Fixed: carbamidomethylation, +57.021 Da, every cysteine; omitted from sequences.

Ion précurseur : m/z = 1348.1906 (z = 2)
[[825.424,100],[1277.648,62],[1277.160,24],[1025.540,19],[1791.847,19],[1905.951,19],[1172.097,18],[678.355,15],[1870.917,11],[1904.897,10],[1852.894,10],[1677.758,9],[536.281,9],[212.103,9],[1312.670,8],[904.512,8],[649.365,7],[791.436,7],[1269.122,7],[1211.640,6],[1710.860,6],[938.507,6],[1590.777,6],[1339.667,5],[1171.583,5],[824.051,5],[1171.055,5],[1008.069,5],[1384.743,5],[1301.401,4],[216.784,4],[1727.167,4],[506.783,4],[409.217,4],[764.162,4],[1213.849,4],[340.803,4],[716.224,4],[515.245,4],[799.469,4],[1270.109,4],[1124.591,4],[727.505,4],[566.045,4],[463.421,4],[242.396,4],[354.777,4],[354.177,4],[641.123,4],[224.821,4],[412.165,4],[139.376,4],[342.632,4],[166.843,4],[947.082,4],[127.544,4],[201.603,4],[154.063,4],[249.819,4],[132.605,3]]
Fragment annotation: 825.42 (y7+); 1277.16 (y23++); 1025.54 (y9+); 1791.85 (y16+); 678.36 (b7+); 536.28 (internal PNPNI); 212.10 (internal PN); 1312.67 (y12+); 904.51 (b9+); 649.37 (internal PNPNIL); 791.44 (b8+); 1211.64 (y11+); 938.51 (y8+); 1590.78 (y14+); 1339.67 (parent-NH3++); 1171.58 (y21++); 409.22 (y3+); 1124.59 (y10+); 354.18 (b4+)
Candidate peptides: {"AAPNPNILLNSDYTSVSIPGYVFSR": "secure, 99%"}
Elemental formula: C122H187N31O38 | Calculated monoisotopic mass: 2694.3653 Da | Error: +0.5 ppm | Explained intensity: 48% | Backbone bonds with an ion: 13 of 24 | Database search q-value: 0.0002 | Protein: Probable pyruvate decarboxylase Pdc101 (pdc101, Q92345) | Residues: 304-328 | Measured neutral mass: 2694.367 Da

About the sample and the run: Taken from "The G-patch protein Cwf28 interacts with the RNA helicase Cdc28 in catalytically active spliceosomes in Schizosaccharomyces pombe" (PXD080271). Biological source: Schizosaccharomyces pombe. Conditions of this sample: strain: h- cwf28-TAP::KanMX4; genotype: Cwf28 C-terminally TAP-tagged; material: tandem affinity purification eluate from cells; treatment: bait: Cwf28-TAP; medium: YE + 5S, 32 °C; extract: tandem affinity purification, tryptic digest. Enzymatic digestion was performed using trypsin. Note that the data were acquired on LTQ Orbitrap Elite with HCD fragmentation.